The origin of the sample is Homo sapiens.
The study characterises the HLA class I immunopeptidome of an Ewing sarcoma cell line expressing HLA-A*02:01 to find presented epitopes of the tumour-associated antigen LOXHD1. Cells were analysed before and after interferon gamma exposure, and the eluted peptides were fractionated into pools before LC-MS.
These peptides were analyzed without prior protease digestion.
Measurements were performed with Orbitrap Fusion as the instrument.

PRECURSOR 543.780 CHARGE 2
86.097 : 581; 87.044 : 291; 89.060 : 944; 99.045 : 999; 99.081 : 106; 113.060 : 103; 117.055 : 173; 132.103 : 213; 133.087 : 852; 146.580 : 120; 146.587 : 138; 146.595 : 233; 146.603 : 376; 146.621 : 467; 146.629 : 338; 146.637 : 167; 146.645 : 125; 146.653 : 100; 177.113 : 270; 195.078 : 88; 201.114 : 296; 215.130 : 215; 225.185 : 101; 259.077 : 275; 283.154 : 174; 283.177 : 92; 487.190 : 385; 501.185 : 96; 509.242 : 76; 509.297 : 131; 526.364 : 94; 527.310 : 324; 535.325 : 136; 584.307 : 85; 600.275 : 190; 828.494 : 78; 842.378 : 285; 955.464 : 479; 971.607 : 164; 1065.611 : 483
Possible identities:
1) [-17.0265]-QM[+15.9949]IDLQNLL | 0.99
Chemical formula: C47H79N11O16S
Theoretical neutral mass: 1085.5427 Da
Matched intensity: 24%
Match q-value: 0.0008
Protein's organism: Homo sapiens
Observed mass: 1085.545 Da
Residues the ladder does not order: Q1-M2, I3-D4, Q6-N7
Assignments:
y1	132.10
y7	828.49
b2	259.08
b4	487.19
b5	600.28
b7	842.38
b8	955.46
b2-CH4SO	195.08
Imm-L/I	86.10